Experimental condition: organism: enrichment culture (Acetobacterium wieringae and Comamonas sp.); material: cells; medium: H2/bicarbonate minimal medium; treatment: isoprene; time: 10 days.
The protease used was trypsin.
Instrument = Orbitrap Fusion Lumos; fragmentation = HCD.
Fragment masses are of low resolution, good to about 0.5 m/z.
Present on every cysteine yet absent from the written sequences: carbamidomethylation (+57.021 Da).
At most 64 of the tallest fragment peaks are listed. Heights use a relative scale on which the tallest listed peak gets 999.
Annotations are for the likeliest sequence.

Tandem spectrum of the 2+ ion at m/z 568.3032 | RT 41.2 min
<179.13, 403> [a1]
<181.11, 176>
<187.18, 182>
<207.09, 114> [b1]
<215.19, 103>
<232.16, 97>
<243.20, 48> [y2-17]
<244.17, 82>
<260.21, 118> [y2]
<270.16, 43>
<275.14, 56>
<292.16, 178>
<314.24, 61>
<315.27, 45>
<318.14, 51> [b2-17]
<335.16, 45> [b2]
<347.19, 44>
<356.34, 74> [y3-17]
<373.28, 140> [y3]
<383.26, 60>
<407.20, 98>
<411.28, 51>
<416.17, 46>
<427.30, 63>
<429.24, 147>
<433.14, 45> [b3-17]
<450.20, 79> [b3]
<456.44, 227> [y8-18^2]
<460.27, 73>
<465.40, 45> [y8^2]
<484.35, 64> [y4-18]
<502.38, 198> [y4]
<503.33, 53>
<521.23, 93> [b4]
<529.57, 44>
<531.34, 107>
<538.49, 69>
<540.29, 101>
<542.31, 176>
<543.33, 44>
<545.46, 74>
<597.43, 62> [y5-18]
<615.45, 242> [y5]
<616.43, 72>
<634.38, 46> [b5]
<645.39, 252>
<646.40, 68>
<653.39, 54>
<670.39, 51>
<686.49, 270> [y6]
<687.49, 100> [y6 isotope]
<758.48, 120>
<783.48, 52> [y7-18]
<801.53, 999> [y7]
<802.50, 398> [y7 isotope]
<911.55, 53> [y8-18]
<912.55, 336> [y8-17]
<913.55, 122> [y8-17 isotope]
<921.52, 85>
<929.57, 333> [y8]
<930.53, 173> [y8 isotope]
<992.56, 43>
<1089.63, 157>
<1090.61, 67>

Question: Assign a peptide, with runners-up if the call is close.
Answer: (+43.01)-YQDALELIK
Confidence: highly likely
Other contenders: -

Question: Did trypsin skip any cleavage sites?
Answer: No missed sites.

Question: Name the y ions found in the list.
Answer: y2, y3, y4, y5, y6, y7 and y8.

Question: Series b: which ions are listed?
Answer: b1, b2, b3, b4 and b5.